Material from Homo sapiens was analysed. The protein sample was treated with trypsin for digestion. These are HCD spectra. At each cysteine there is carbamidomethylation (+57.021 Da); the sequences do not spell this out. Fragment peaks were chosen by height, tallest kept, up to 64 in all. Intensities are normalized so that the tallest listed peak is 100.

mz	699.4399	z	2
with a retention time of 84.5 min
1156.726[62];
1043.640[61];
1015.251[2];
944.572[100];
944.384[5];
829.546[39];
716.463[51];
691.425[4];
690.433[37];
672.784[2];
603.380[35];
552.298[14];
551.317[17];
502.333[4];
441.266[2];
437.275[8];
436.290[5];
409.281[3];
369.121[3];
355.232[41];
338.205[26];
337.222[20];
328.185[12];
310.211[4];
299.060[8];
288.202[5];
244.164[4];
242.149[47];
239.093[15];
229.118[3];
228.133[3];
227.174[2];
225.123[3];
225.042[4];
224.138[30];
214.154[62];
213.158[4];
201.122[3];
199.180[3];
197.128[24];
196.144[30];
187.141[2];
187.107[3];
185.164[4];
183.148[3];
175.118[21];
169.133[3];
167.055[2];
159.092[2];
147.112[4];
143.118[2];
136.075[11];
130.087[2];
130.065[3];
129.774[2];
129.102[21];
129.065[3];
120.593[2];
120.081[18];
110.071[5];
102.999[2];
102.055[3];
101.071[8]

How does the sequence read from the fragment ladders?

The precursor is at m/z 699.4399, its charge is 2+, and its neutral mass is 1396.865 Da.

The y series goes from the C-terminus, and its starting value is water plus a proton (19.018):
y1 175.118: +156.100 = R
y2 288.202: +113.084 = L/I
y4 502.333: +214.131 = a gap (could be L/I + T, in either order)
y5 603.380: +101.047 = T
y6 716.463: +113.083 = L/I
y7 829.546: +113.083 = L/I
y8 944.572: +115.026 = D
y9 1043.640: +99.068 = V
y10 1156.726: +113.086 = L/I
The gap from the last y ion to the whole peptide (MH+) is 241.15, which corresponds to a gap (could be L/I + Q, in either order)

Starting from a proton (1.007), the b series reads from the N-terminus:
b2 242.149: +241.142 = a gap (could be L/I + Q, in either order)
b3 355.232: +113.083 = L/I

So far the sequence reads <241.142>LVDLLT<214.131>LR, with masses in place of the unread parts. Leu and Ile weigh the same, so both are written L.

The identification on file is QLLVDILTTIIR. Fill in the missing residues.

241.142 = QL (calculated 241.143)
214.131 = TI (calculated 214.132)
The peptide's calculated mass is 1396.865 Da.

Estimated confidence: very high, 99%
Assigned peaks: {"175.118": "y1", "288.202": "y2", "502.333": "y4", "603.380": "y5", "716.463": "y6", "829.546": "y7", "944.572": "y8", "1043.640": "y9", "1156.726": "y10", "242.149": "b2", "355.232": "b3", "224.138": "b2-H2O", "225.123": "b2-NH3", "337.222": "b3-H2O", "338.205": "b3-NH3", "436.290": "b4-H2O", "437.275": "b4-NH3", "551.317": "b5-H2O", "552.298": "b5-NH3", "101.071": "a1", "214.154": "a2", "690.433": "parent-H2O++", "185.164": "internal LV-CO", "199.180": "internal LL-CO", "201.122": "internal DI-CO", "213.158": "internal LV", "227.174": "internal LL", "229.118": "internal DI", "328.185": "internal LVD", "441.266": "internal LLVD"}